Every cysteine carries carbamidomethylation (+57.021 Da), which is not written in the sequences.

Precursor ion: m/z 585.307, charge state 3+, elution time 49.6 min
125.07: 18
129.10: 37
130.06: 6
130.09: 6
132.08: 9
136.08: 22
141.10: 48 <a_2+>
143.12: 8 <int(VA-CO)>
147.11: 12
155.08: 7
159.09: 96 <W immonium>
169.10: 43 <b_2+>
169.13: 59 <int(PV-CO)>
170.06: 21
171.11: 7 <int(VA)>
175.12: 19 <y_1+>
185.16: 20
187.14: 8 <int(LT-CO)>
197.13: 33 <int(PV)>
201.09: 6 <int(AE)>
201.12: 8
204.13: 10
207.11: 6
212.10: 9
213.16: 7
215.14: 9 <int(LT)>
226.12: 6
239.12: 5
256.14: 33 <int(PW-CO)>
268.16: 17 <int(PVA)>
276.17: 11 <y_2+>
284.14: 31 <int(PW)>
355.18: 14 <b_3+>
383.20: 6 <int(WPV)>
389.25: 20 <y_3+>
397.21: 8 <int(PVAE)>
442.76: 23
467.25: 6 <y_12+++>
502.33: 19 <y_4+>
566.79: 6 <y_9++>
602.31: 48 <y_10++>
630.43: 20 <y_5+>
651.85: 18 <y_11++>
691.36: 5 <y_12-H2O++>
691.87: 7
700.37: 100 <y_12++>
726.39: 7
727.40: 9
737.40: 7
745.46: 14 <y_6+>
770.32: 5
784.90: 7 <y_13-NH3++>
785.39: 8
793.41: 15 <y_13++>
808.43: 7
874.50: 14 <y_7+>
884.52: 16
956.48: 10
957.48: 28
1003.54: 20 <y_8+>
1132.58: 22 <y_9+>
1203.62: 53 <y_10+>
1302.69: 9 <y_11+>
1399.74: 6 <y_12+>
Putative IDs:
- APWPVAEEEDKILTR, almost certain, 99%
Mods: none
Molecular formula: C79H124N20O25
Bonds covered: 13 of 14
Organism: Phaeodactylum tricornutum

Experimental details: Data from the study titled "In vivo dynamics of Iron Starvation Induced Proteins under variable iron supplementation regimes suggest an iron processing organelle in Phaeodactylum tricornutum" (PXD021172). Sample source (organism): Phaeodactylum tricornutum. Sample conditions: material: cells. The proteins underwent trypsin digestion. Measurements were performed with Q Exactive Plus as the instrument.